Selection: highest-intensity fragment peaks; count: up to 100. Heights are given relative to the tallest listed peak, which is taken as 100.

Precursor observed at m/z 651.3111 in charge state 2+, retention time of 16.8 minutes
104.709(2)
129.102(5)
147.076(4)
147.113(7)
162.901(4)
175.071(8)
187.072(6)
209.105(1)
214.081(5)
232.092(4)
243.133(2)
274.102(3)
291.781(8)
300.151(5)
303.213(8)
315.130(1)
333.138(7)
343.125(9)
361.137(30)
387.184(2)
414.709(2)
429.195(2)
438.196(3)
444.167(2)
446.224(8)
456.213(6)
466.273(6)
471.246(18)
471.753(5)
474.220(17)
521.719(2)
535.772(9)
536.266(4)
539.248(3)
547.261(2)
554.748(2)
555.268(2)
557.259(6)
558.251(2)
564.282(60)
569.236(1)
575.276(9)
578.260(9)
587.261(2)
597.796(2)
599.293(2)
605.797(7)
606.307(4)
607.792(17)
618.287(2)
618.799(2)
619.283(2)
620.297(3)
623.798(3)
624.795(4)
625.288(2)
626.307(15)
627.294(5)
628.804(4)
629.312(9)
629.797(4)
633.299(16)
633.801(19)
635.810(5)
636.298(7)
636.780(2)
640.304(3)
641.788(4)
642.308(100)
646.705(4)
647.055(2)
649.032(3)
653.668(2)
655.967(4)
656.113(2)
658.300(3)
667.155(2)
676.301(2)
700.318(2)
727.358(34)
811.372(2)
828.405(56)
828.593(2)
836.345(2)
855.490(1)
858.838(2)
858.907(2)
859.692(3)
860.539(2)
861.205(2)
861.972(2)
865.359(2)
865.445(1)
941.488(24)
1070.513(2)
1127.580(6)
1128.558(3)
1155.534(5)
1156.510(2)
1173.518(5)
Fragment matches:
ion	m/z
y1-H2O	129.102
a2	147.076
y1	147.113
b2	175.071
internal-GE	187.072
b3-H2O	214.081
b3	232.092
internal-EL	243.133
internal-SGE	274.102
y2	303.213
a4	333.138
b4-H2O	343.125
b4	361.137
y6^2	414.709
a5	446.224
b5-H2O	456.213
y3	466.273
y7^2	471.246
b5	474.220
y8^2	535.772
y9-H2O^2	555.268
b6-H2O	557.259
y9^2	564.282
b6	575.276
b10^2	578.260
y10-NH3^2	599.293
y10^2	607.792
y4	626.307
prec-H2O^2	642.308
b7-H2O	658.300
b7	676.301
y5	727.358
y6-NH3	811.372
y6	828.405
b8	836.345
y7	941.488
y8	1070.513
Proposed peptide: SSGELTTC[Carbamidomethyl]YRK
Estimated probability: 0.99
Alternative assignments: none
Calculated monoisotopic mass: 1300.6082 Da
Mass error: -0.4 ppm
Share of listed intensity explained: 70%
Backbone bonds with an ion: 10 of 10
Order not fixed by the main ion series: none

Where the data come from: Sample details: run type: standard. Ions fragmented via HCD. The sample consists of synthetic peptides.